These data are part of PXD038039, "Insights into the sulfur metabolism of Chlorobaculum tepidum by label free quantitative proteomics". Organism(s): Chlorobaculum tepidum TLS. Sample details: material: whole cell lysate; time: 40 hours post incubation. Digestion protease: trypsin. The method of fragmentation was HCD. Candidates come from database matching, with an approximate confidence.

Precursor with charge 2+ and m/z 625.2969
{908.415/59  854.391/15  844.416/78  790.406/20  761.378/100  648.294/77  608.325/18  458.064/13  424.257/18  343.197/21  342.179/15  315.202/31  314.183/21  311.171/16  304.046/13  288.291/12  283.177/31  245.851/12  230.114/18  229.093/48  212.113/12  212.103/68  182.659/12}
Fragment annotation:
229.093 b3
314.183 a4
342.179 b4
648.294 y5
761.378 y6
844.416 y7-CH4SO
908.415 y7
Peptide call: GGNIM(+15.99)ISQEER (90%)
Modified residues: oxidation on M5 | Mass error: +1.9 ppm | Intensity explained: 55% | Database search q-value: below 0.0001 | Measured neutral mass: 1248.579 Da | Order taken from the database: G1-N3, S7-R11